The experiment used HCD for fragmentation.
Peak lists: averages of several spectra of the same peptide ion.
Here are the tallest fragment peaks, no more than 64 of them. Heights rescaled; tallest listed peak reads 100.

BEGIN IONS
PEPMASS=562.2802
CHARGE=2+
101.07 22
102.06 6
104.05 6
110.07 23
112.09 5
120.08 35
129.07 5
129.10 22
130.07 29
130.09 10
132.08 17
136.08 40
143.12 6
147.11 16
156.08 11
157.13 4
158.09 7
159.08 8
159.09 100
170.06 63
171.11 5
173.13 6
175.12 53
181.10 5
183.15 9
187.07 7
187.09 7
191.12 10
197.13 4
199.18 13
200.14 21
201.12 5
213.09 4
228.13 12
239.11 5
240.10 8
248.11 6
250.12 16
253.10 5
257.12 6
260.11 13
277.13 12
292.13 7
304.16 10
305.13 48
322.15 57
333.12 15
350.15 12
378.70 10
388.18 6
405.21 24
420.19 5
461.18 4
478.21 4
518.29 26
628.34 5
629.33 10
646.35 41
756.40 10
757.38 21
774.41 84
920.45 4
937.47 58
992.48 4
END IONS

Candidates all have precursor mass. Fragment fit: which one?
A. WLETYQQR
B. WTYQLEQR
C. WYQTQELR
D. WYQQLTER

Choose D, WYQQLTER.

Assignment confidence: very high
Peak labels:
mz,ion
101.07,Imm-Q
102.06,Imm-E
112.09,Imm-R-NH3
136.08,Imm-Y
158.09,y(1)-NH3
159.09,Imm-W
175.12,y(1)
257.12,int(QQ)
292.13,int(YQ)
304.16,y(2)
322.15,a(2)
350.15,b(2)
378.70,y(6)-H2O++
388.18,y(3)-NH3
405.21,y(3)
420.19,int(YQQ)
461.18,b(3)-NH3
478.21,b(3)
518.29,y(4)
628.34,y(5)-H2O
629.33,y(5)-NH3
646.35,y(5)
756.40,y(6)-H2O
757.38,y(6)-NH3
774.41,y(6)
920.45,y(7)-NH3
937.47,y(7)